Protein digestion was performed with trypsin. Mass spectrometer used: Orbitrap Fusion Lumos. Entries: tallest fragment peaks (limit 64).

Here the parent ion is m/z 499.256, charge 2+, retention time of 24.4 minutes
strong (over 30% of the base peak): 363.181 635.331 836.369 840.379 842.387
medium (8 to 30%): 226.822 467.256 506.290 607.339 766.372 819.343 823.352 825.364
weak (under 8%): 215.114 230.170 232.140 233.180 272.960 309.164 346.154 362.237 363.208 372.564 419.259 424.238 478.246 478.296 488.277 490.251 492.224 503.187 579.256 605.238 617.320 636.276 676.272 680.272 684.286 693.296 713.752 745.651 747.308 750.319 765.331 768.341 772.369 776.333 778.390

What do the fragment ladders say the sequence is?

Precursor at m/z 499.256 and 2+, hence neutral mass 996.497 Da.

Reading the y ions from the C-terminus, with water plus a proton (19.018) as the start:
y2 232.140: +213.122 = a gap that could be G + R, or N + V
y3 363.181: +131.041 = M
y4 492.224: +129.043 = E
y5 579.256: +87.032 = S
y6 636.276: +57.020 = G
Beyond the last y ion, up to the whole peptide (MH+): 361.23 = G with the terminal +304.21

Reading the b ions from the N-terminus, with a proton (1.007) as the start:
b1 362.237: +361.230 = G with the terminal +304.21
b2 419.259: +57.022 = G
b3 506.290: +87.031 = S
b4 635.331: +129.041 = E
b5 766.372: +131.041 = M
Difference between MH+ less water and the last b ion: 213.12 = a gap that could be G + R, or N + V

These singly charged ions give only part of the sequence: (tmtpro)-GGSEM[213.122 Da].

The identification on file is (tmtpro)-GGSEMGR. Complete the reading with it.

GR weighs 213.123, for the gap of 213.122.
The peptide's calculated mass is 996.498 Da.

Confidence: secure
Fragment assignments: y3 363.181; b4 635.331; b3 506.290; b5 766.372; a4 607.339; y2-17 215.114; y3-17 346.154; y6 636.276; parent-18(2+) 490.251; y4 492.224; y2 232.140; y5 579.256; b3-18 488.277; a3 478.296; b4-18 617.320; b2 419.259; b1 362.237